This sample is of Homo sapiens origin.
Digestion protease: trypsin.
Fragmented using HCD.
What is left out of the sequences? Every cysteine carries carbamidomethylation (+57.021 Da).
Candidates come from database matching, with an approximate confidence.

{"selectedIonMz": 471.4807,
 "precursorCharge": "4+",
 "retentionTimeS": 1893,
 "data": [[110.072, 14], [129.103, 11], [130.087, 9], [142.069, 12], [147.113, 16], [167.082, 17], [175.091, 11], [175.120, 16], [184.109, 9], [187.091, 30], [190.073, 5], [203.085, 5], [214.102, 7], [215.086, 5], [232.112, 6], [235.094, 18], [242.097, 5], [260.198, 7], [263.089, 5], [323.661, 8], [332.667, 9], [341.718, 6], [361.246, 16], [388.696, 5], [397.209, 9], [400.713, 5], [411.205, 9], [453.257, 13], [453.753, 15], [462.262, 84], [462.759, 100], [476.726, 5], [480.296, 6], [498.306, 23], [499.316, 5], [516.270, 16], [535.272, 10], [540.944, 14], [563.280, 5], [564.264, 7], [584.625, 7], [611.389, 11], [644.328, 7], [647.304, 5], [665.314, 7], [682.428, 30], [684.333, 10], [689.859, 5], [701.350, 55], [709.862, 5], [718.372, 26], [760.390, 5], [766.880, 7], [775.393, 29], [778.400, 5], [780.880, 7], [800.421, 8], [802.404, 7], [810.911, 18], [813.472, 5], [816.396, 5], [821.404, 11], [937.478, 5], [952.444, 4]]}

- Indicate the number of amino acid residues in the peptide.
  17 residues in total.

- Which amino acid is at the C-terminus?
  R (arginine).

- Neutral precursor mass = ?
  1881.894 Da; that is (m/z − 1.00728) times 4.

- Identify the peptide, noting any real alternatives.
    MMANGGIRDHVGQGFHR - almost certain

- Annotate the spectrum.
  {"y1": 175.12, "y4": 516.27, "y5": 644.33, "y6": 701.35, "y7": 800.42, "y7(2+)": 400.71, "y8": 937.48, "y12(2+)": 689.86, "y13(2+)": 718.37, "y14(2+)": 775.39, "y15(2+)": 810.91, "y15(3+)": 540.94, "y16(3+)": 584.63, "b2": 263.09, "y13-17(2+)": 709.86, "y14-17(2+)": 766.88, "y15-17(2+)": 802.40, "a2": 235.09, "immonium H": 110.07}
Likely co-fragmented peptide: QMALHTLK, 2+, precursor 471.27. Ions: y1 147.11, y2 260.20, y3 361.25, y4 498.31, y5 611.39, y6 682.43, y7 813.47